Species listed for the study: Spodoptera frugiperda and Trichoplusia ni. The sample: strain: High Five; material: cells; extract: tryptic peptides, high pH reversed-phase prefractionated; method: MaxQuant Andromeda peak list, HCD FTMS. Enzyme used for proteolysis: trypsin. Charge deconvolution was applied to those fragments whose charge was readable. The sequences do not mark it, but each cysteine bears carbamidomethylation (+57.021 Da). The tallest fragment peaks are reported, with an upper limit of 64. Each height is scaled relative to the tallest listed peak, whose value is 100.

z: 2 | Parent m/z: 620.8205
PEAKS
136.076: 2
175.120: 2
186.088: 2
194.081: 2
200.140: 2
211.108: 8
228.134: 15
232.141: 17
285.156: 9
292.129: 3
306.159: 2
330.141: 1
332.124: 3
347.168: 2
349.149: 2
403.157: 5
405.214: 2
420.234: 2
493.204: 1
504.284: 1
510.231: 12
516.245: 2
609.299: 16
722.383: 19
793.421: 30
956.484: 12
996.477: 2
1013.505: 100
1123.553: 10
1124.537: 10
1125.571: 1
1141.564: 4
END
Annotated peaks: 1013.505 [y9] | 793.421 [y7] | 722.383 [y6] | 232.141 [y2] | 609.299 [y5] | 228.134 [b2] | 510.231 [y4] | 956.484 [y8] | 1124.537 [y10-NH3] | 1123.553 [y10-H2O] | 285.156 [b3] | 211.108 [b2-NH3] | 1141.564 [y10] | 292.129 [internal-GYA] | 349.149 [internal-QGY] | 136.076 [imm Y] | 347.168 [y3] | 405.214 [internal-GYAL] | 175.120 [y1] | 186.088 [internal-QG] | 996.477 [y9-NH3] | 200.140 [a2] | 330.141 [y3-NH3] | 493.204 [y4-NH3]
Top candidate: VQGYALVYDGR (prob. 0.99)
Theoretical neutral mass: 1239.6248 Da | Precursor mass error: +1.3 ppm | Matched intensity: 94% | Backbone bonds with an ion: 10 of 10 | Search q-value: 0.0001 | Source protein: ER membrane protein complex subunit 1 (LOC113496338, A0A7E5VSR4) | Protein positions: 598-608 | Protein's organism: Trichoplusia ni | Neutral mass: 1239.626 Da | Order taken from the database: none